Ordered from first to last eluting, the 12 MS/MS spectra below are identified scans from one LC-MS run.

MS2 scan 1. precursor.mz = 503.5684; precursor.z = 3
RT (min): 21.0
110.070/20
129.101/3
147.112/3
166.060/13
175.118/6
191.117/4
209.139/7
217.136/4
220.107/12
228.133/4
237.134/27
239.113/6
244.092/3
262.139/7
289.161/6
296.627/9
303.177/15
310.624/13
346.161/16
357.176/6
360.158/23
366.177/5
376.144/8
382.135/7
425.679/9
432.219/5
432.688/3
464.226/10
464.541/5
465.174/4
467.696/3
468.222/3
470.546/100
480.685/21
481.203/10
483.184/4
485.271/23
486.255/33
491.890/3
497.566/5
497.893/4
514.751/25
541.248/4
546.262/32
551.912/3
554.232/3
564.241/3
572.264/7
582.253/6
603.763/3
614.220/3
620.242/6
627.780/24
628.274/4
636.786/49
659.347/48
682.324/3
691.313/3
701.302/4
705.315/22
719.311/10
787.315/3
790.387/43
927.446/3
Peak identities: 175.118 = y1, 303.177 = y2, 432.219 = y3, 546.262 = y4, 659.347 = y5, 790.387 = y6, 927.446 = y7, 464.226 = y7++, 514.751 = y8++, 572.264 = y9++, 636.786 = y10++, 705.315 = y11++, 470.546 = y11+++, 237.134 = b2, 366.177 = b3, 481.203 = b4, 582.253 = b5, 719.311 = b6, 360.158 = b6++, 425.679 = b7++, 603.763 = b10++, 627.780 = y10-H2O++, 628.274 = y10-NH3++, 564.241 = b5-H2O, 701.302 = b6-H2O, 209.139 = a2, 691.313 = a6, 497.566 = parent-H2O+++, 497.893 = parent-NH3+++, 228.133 = int. LN, 239.113 = int. TH, 244.092 = int. NE, 357.176 = int. LNE, 382.135 = int. HED, 483.184 = int. HEDT, 110.070 = H immonium
Possible peptides:
- VHEDTHMLNEQR, near certain
Modifications: none
Calculated mass: 1507.6838 Da
Backbone bonds with an ion: 11 of 11

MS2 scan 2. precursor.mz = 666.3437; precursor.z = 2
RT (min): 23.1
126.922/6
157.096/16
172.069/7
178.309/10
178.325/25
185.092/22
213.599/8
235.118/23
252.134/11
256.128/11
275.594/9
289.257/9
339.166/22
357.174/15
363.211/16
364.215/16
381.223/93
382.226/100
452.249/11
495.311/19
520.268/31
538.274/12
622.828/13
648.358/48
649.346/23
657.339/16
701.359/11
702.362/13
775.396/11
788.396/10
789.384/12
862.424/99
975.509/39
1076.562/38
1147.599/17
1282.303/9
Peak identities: 775.396 = y7, 862.424 = y8, 975.509 = y9, 1076.562 = y10, 1147.599 = y11, 622.828 = y12++, 185.092 = b2, 256.128 = b3, 357.174 = b4, 339.166 = b4-H2O, 452.249 = b5-H2O, 157.096 = a2, 657.339 = parent-H2O++
Possible peptides:
- SPATISQEQATAK, near certain
Modifications: none
Calculated mass: 1330.6729 Da
Backbone bonds with an ion: 6 of 12

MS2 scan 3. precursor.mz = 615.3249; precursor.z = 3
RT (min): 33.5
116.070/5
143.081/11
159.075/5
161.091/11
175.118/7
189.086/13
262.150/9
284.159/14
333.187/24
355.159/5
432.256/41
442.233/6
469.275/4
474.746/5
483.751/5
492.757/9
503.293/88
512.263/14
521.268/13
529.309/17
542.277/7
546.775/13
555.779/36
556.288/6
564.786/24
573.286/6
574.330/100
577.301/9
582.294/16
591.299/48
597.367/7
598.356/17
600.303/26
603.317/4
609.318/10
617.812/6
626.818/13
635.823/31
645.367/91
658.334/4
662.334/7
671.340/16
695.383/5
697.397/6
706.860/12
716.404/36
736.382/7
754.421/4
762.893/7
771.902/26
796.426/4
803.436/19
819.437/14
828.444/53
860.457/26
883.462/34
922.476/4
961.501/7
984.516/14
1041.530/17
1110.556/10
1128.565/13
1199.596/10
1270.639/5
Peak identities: 175.118 = y1, 262.150 = y2, 333.187 = y3, 432.256 = y4, 503.293 = y5, 574.330 = y6, 645.367 = y7, 716.404 = y8, 803.436 = y9, 860.457 = y10, 961.501 = y11, 658.334 = y15++, 736.382 = y16++, 771.902 = y17++, 828.444 = y18++, 189.086 = b2, 529.309 = b5, 697.397 = b7, 754.421 = b8, 883.462 = b9, 442.233 = b9++, 984.516 = b10, 492.757 = b10++, 1041.530 = b11, 521.268 = b11++, 1128.565 = b12, 564.786 = b12++, 1199.596 = b13, 600.303 = b13++, 1270.639 = b14, 635.823 = b14++, 671.340 = b15++, 706.860 = b16++, 762.893 = y17-H2O++, 819.437 = y18-H2O++, 284.159 = b3-H2O, 483.751 = b10-H2O++, 512.263 = b11-H2O++, 1110.556 = b12-H2O, 555.779 = b12-H2O++, 591.299 = b13-H2O++, 626.818 = b14-H2O++, 662.334 = b15-H2O++, 161.091 = a2, 609.318 = parent-H2O+++, 143.081 = int. AA, 159.075 = int. TG, 355.159 = int. PAGE
Possible peptides:
- STLARPAGETGSAAAAVASR, near certain
Modifications: none
Calculated mass: 1842.9548 Da
Backbone bonds with an ion: 17 of 19

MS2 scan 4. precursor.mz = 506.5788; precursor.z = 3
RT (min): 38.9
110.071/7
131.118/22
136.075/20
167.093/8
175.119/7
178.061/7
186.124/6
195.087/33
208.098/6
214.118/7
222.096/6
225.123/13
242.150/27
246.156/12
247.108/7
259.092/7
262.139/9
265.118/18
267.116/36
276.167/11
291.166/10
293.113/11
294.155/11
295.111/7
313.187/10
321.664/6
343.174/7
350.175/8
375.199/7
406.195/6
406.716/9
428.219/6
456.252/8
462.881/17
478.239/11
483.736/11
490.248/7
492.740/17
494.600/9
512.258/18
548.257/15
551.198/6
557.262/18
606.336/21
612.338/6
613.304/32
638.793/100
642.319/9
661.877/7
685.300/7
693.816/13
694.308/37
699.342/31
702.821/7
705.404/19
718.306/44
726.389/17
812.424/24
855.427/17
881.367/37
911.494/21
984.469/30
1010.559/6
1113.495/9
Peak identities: 175.119 = y1, 246.156 = y2, 375.199 = y3, 512.258 = y4, 613.304 = y5, 726.389 = y6, 855.427 = y7, 428.219 = y7++, 984.469 = y8, 492.740 = y8++, 557.262 = y9++, 638.793 = y10++, 702.821 = y11++, 242.150 = b2, 483.736 = y8-H2O++, 548.257 = y9-H2O++, 693.816 = y11-H2O++, 694.308 = y11-NH3++, 225.123 = b2-NH3, 259.092 = int. EE, 265.118 = int. YE-CO, 293.113 = int. YE, 551.198 = int. YEEE, 110.071 = H immonium, 136.075 = Y immonium
Possible peptides:
- LQYEEELTHEAR, near certain
Modifications: none
Calculated mass: 1516.7158 Da
Backbone bonds with an ion: 11 of 11
Apparently also in the isolation window: GHVNVVVIGHVDSGK (3+, m/z 506.28): 195.087 = b2, 291.166 = y3, 294.155 = b3, 406.195 = y4, 606.336 = b6, 642.319 = y6, 699.342 = y7, 705.404 = b7, 812.424 = y8, 911.494 = y9, 1010.559 = y10

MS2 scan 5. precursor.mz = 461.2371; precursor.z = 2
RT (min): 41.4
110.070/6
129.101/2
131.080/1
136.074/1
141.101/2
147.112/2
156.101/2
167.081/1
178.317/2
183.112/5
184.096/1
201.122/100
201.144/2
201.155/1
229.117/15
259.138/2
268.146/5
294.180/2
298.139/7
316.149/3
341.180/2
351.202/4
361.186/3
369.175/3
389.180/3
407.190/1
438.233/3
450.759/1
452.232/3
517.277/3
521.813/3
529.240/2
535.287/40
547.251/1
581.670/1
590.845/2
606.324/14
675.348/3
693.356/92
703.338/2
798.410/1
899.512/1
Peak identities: 147.112 = y1, 294.180 = y2, 351.202 = y3, 438.233 = y4, 535.287 = y5, 268.146 = y5++, 606.324 = y6, 693.356 = y7, 229.117 = b2, 316.149 = b3, 129.101 = y1-H2O, 517.277 = y5-H2O, 259.138 = y5-H2O++, 675.348 = y7-H2O, 298.139 = b3-H2O, 369.175 = b4-H2O, 201.122 = a2, 452.232 = parent-H2O++, 389.180 = int. PSGF
Possible peptides:
- DLSAPSGFK, near certain
Modifications: none
Calculated mass: 920.4603 Da
Backbone bonds with an ion: 7 of 8

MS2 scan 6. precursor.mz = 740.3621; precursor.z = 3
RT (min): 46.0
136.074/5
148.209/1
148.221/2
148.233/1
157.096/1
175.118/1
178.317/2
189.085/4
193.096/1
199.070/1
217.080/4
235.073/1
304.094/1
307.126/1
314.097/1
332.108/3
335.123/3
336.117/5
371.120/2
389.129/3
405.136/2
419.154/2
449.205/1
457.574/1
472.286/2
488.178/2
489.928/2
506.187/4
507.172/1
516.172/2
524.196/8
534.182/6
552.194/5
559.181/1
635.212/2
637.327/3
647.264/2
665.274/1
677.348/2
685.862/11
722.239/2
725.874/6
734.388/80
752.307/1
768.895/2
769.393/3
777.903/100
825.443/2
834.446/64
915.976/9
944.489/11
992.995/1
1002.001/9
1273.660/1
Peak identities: 175.118 = y1, 472.286 = y4, 1273.660 = y10, 637.327 = y10++, 685.862 = y11++, 734.388 = y12++, 777.903 = y13++, 834.446 = y14++, 915.976 = y15++, 944.489 = y16++, 1002.001 = y17++, 217.080 = b2, 332.108 = b3, 389.129 = b4, 552.194 = b5, 665.274 = b6, 752.307 = b7, 677.348 = y11-NH3++, 725.874 = y12-NH3++, 768.895 = y13-H2O++, 769.393 = y13-NH3++, 825.443 = y14-H2O++, 992.995 = y17-H2O++, 199.070 = b2-H2O, 314.097 = b3-H2O, 371.120 = b4-H2O, 534.182 = b5-H2O, 647.264 = b6-H2O, 189.085 = a2, 524.196 = a5, 336.117 = int. DGY, 449.205 = int. DGYI, 136.074 = Y immonium
Possible peptides:
- SEDGYISPPPQYQERPLSR, near certain
Modifications: none
Calculated mass: 2218.0655 Da
Backbone bonds with an ion: 10 of 18

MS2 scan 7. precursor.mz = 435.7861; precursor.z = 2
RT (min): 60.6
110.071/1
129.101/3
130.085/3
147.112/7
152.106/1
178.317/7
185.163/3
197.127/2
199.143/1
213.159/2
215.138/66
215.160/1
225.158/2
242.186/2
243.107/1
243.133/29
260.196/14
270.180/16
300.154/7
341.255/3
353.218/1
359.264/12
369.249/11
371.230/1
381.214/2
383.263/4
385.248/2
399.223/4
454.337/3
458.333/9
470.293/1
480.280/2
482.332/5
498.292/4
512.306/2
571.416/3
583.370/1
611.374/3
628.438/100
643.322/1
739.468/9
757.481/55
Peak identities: 147.112 = y1, 260.196 = y2, 359.264 = y3, 458.333 = y4, 571.416 = y5, 628.438 = y6, 757.481 = y7, 243.133 = b2, 300.154 = b3, 512.306 = b5, 611.374 = b6, 129.101 = y1-H2O, 130.085 = y1-NH3, 242.186 = y2-H2O, 341.255 = y3-H2O, 739.468 = y7-H2O, 215.138 = a2, 185.163 = int. LV-CO, 199.143 = int. VV, 213.159 = int. LV, 270.180 = int. GLV, 369.249 = int. GLVV, 399.223 = int. EGLV
Possible peptides:
- LEGLVVLK, near certain
Modifications: none
Calculated mass: 869.5586 Da
Backbone bonds with an ion: 7 of 7

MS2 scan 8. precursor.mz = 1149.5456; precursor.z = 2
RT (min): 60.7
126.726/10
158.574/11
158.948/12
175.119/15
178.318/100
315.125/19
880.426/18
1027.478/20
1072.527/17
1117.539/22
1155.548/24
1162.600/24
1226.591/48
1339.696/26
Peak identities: 175.119 = y1, 880.426 = y7, 1027.478 = y8, 1155.548 = y9, 1226.591 = y10, 315.125 = b4, 1072.527 = b10
Possible peptides:
- AAGDLQQM[+15.9949]QIAQFETQSLM[+15.9949]R, very likely
Modifications: oxidation on M8 and oxidation on M19
Calculated mass: 2297.0780 Da
Backbone bonds with an ion: 6 of 19

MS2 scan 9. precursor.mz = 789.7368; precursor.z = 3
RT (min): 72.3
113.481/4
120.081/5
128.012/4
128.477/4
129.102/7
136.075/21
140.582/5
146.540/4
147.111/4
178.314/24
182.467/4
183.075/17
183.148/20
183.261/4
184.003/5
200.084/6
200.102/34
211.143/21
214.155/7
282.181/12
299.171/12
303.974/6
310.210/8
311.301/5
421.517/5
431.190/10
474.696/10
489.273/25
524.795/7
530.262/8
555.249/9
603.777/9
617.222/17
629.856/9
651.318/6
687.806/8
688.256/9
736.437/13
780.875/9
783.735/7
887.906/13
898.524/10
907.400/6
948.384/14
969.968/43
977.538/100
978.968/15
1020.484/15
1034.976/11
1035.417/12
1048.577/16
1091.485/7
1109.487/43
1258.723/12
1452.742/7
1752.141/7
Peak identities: 147.111 = y1, 736.437 = y8, 977.538 = y11, 489.273 = y11++, 1048.577 = y12, 524.795 = y12++, 1258.723 = y14, 629.856 = y14++, 431.190 = b4, 530.262 = b5, 1109.487 = b12, 129.102 = y1-H2O, 1091.485 = b12-H2O, 783.735 = parent-H2O+++, 282.181 = int. APL, 299.171 = int. ALGG, 120.081 = F immonium, 136.075 = Y immonium
Possible peptides:
- DPAFVGGGSSYAPLAPGSPALGGPPK, very likely
Modifications: none
Calculated mass: 2366.1907 Da
Backbone bonds with an ion: 7 of 25

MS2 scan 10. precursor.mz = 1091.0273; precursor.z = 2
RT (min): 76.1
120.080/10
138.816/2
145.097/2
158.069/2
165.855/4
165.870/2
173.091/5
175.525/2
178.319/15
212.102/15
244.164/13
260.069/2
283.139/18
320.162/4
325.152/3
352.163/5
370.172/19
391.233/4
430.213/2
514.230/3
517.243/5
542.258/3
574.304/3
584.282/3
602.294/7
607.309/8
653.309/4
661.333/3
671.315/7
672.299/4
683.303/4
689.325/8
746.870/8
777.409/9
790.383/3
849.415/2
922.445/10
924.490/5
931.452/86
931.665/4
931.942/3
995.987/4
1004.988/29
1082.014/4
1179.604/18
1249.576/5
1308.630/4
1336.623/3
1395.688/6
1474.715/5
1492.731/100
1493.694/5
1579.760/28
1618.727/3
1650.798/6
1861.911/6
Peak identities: 244.164 = y2, 391.233 = y3, 607.309 = y5, 777.409 = y7, 924.490 = y8, 1179.604 = y11, 1308.630 = y12, 1395.688 = y13, 1492.731 = y14, 746.870 = y14++, 1579.760 = y15, 790.383 = y15++, 1650.798 = y16, 1861.911 = y18, 931.452 = y18++, 1004.988 = y19++, 173.091 = b2, 320.162 = b3, 602.294 = b6, 689.325 = b7, 1474.715 = y14-H2O, 922.445 = y18-H2O++, 995.987 = y19-H2O++, 514.230 = b5-NH3, 584.282 = b6-H2O, 671.315 = b7-H2O, 672.299 = b7-NH3, 145.097 = a2, 661.333 = a7, 1082.014 = parent-H2O++, 212.102 = int. PN, 283.139 = int. PNA, 370.172 = int. PNAS, 120.080 = F immonium
Possible peptides:
- TAFPNASPSESPAFGLSEFPK, near certain
Modifications: none
Calculated mass: 2180.0426 Da
Backbone bonds with an ion: 13 of 20

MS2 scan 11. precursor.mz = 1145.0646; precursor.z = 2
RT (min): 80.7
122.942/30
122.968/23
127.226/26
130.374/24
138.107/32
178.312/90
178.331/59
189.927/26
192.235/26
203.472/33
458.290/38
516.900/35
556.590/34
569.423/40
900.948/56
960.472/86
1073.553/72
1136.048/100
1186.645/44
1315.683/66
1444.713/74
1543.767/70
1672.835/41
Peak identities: 960.472 = y8, 1073.553 = y9, 1186.645 = y10, 1315.683 = y11, 1444.713 = y12, 1543.767 = y13, 1672.835 = y14, 900.948 = y15++, 1136.048 = parent-H2O++
Possible peptides:
- GSGTSVQEVEELLAQHQMFAK, very likely
Modifications: none
Calculated mass: 2288.1107 Da
Backbone bonds with an ion: 8 of 20

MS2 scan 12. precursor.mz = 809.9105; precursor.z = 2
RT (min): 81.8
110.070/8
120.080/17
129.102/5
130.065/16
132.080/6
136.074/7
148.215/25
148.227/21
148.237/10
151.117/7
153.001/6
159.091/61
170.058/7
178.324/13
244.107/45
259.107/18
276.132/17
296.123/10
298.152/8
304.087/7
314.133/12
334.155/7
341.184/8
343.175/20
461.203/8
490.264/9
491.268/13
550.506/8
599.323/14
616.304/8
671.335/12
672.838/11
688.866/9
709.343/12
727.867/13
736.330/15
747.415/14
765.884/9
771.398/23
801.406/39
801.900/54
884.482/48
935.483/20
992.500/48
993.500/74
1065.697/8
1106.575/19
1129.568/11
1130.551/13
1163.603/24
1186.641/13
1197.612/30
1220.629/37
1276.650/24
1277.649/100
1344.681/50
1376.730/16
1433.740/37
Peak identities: 490.264 = y4, 747.415 = y6, 935.483 = y8, 992.500 = y9, 1276.650 = y13, 244.107 = b2, 343.175 = b3, 1129.568 = b12, 801.406 = parent-NH3++, 120.080 = F immonium, 159.091 = W immonium
Possible peptides:
- WGVGGGLGGMTRPNLF, very likely
Modifications: none
Calculated mass: 1617.8086 Da
Backbone bonds with an ion: 6 of 15

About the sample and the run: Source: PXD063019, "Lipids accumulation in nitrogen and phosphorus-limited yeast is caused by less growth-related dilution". Species in the dataset: Yarrowia lipolytica and Rhodotorula toruloides. Conditions of this sample: strain: IFO0880; material: cells; method: label-free data-dependent acquisition, Orbitrap Fusion Lumos. Protease used: trypsin. For these spectra the fragmentation method was HCD.